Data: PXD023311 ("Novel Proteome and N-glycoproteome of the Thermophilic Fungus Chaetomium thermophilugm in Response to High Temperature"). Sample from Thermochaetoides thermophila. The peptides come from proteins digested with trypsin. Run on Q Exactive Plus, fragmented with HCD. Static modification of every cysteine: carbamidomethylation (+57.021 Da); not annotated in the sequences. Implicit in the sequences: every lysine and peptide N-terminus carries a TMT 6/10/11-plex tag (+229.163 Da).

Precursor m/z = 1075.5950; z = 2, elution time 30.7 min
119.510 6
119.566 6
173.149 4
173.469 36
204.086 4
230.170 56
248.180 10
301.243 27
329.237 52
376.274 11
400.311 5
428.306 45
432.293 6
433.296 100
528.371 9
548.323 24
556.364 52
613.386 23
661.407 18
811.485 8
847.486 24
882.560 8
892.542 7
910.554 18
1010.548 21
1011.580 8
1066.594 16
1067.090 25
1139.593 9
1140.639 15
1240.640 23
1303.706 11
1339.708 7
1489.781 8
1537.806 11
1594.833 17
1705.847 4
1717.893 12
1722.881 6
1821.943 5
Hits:
1. VVQGPTVTEYWLDGK [almost certain, 99%]
Modifications: only the fixed ones | Chemical formula: C94[13C]8H158N20[15N]2O28 | Bonds covered: 13 of 14 | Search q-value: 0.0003 | From protein: Uncharacterized protein (CTHT_0009310, G0S0A3) | Location: 49-63 | Protein's organism: Chaetomium thermophilum | Neutral mass: 2149.175 Da
Peak assignments: 433.296 -> y2 | 230.170 -> tag ion | 556.364 -> b3 | 329.237 -> b1 | 428.306 -> b2 | 301.243 -> a1 | 1067.090 -> precursor-17(2+) | 548.323 -> y3 | 847.486 -> y5 | 613.386 -> b4 | 1240.640 -> y8 | 1010.548 -> y6 | 910.554 -> b7 | 661.407 -> y4 | 1594.833 -> y12 | 1066.594 -> precursor-18(2+) | 1140.639 -> b9 | 1717.893 -> b13 | 1537.806 -> y11 | 1303.706 -> b10 | 376.274 -> y1 | 528.371 -> a3 | 1139.593 -> y7 | 1489.781 -> b11 | 811.485 -> b6 | 882.560 -> a7 | 1339.708 -> y9 | 892.542 -> b7-18 | 1722.881 -> y13 | 400.311 -> a2 | 1821.943 -> y14 | 1705.847 -> y13-17